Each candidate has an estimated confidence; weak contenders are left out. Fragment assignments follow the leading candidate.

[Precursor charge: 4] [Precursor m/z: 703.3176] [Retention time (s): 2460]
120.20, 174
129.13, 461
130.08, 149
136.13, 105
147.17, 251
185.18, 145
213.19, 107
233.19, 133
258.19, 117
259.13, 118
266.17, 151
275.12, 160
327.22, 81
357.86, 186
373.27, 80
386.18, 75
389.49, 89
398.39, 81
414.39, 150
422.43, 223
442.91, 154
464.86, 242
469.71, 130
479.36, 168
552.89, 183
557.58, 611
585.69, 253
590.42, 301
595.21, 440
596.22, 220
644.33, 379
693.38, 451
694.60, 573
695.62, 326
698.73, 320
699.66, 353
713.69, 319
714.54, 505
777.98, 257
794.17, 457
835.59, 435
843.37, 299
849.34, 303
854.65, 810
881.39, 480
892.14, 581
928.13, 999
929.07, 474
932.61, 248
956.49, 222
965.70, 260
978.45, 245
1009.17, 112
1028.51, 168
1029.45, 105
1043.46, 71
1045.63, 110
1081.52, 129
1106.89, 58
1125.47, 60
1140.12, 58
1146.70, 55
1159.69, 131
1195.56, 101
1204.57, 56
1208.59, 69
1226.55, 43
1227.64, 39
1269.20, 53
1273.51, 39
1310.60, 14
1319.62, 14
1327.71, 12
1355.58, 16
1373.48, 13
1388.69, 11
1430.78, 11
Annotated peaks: 147.17: y1 +K, 275.12: y2 +Q, 590.42: y5 +GEE, 693.38: y6 +C, 881.39: y8 +ST, 1028.51: y9 +F, 854.65: y15++, 928.13: y16++ +F, 1106.89: y19++ +DEL, 1273.51: y22++ +DSM, 849.34: y22+++, 266.17: b2 +HK, 357.86: b6++, 843.37: b7 +E, 422.43: b7++, 956.49: b8 +L, 835.59: b14++, 557.58: b14+++, 892.14: b15++ +I, 595.21: b15+++, 965.70: b16++ +F, 644.33: b16+++, 1009.17: b17++ +S, 129.13: y1-H2O, 258.19: y2-NH3, 386.18: y3-H2O, 120.20: imm F, 1029.45: y9 M+1
Suggested sequence: HKDSMDELFSHRGEIFSTCGEEQK
Posterior probability: 99%
Formula: C118H180N34O42S2
Precursor error: -0.8 ppm
Bonds covered: 14 of 23
Protein match: Microtubule-actin cross-linking factor 1, isoforms 6/7 (Macf1, Q69ZZ9)
Protein positions: 1646-1669

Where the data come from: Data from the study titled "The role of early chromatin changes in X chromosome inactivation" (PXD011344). The sample is from Mus musculus. Sample conditions: strain: TX1072 female embryonic stem cell line or derived clone; material: embryonic stem cell nuclear extract; extract: anti-FLAG immunoprecipitation, on-bead digest. Proteolytic enzyme: trypsin. Instrument used: Orbitrap Fusion. Fragmentation used: HCD. Expect fragment mass errors of up to 0.5 m/z.